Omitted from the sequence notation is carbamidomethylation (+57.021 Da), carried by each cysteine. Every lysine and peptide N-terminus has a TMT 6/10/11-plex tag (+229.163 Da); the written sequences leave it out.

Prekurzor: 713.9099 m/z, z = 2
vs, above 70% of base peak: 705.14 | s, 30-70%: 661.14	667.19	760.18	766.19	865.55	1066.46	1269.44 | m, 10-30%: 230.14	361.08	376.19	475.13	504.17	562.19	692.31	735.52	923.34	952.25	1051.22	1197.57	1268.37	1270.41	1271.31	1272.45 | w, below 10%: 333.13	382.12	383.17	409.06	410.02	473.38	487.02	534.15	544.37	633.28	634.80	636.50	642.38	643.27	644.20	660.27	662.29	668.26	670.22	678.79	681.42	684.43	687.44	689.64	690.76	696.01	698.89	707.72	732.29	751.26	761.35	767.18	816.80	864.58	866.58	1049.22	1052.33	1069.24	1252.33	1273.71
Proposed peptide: MNSVVYQK (confidence 99%)
Modifications: only the fixed ones
Chemical formula: C58[13C]8H109N13[15N]2O17S
Monoisotopic mass: 1425.8056 Da
Precursor error: -0.2 ppm
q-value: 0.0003
Protein's organism: Mus musculus
Precursor neutral mass: 1425.805 Da
Labelled peaks:
333.13: a1
361.08: b1
376.19: y1
475.13: b2
504.17: y2
534.15: a3
562.19: b3
633.28: a4
643.27: b4-18
661.14: b4
662.29: b4 iso1
667.19: y3
668.26: y3 iso1
705.14: prec-18^2+
732.29: a5
760.18: b5
761.35: b5 iso1
766.19: y4
767.18: y4 iso1
865.55: y5
866.58: y5 iso1
923.34: b6
952.25: y6
1051.22: b7
1052.33: b7 iso1
1066.46: y7

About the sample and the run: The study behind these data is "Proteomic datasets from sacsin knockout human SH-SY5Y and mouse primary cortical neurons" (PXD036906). The sample was obtained from Mus musculus. Digestion enzyme: trypsin. The peptide ions were fragmented by CID. Low-resolution MS/MS; allow 0.5 m/z on fragment masses.